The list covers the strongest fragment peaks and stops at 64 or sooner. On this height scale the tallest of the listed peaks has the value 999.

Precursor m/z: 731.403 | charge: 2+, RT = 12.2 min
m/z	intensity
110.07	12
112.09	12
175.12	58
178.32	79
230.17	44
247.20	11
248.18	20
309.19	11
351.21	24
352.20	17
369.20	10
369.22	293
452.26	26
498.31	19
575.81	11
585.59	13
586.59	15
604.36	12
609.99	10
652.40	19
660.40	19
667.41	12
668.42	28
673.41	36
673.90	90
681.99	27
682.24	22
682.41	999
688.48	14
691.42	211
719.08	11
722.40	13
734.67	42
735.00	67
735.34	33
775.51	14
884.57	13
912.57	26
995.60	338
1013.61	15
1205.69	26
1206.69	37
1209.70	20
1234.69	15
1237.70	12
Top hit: (tmt)-TK(tmt)SHT(ph)PPR [firm, 99%]
Mods: a TMT 6/10/11-plex tag on the N-terminus, a TMT 6/10/11-plex tag on K2 and phosphorylation on T5
Share of listed intensity explained: 67%
Protein: Serine/arginine repetitive matrix protein 2 (Srrm2, Q8BTI8)
Peak annotations:
  110.07 Imm-H
  112.09 Imm-R-NH3
  175.12 y1
  230.17 whole tag
  351.21 y3-H2O
  352.20 y3-NH3
  369.22 y3
  452.26 y4-H3PO4
  498.31 b5-H3PO4++
  682.41 precursor-H3PO4++
  688.48 b2
  722.40 precursor-H2O++
  775.51 b3
  884.57 a4
  912.57 b4
  995.60 b5-H3PO4

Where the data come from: organism=Mus musculus. Recorded for this sample: strain: C57BL/6J; material: quadriceps muscle; extract: TiO2 phosphopeptide enrichment (acetyl-lysine flow-through); sex: male; mixed groups: young, aged, aged + Corylin, pooled reference. Digestion: trypsin. The experiment used Orbitrap Fusion Lumos as its mass spectrometer.